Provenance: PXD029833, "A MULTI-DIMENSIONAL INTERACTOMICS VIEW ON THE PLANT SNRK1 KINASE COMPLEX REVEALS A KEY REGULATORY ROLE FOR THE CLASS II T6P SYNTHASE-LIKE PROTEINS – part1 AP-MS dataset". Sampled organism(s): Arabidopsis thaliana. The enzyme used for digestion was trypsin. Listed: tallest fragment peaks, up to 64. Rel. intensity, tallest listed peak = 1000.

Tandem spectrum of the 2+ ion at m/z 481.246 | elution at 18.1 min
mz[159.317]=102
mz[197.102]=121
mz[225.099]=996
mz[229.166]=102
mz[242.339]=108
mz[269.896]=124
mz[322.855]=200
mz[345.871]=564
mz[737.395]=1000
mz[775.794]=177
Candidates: none found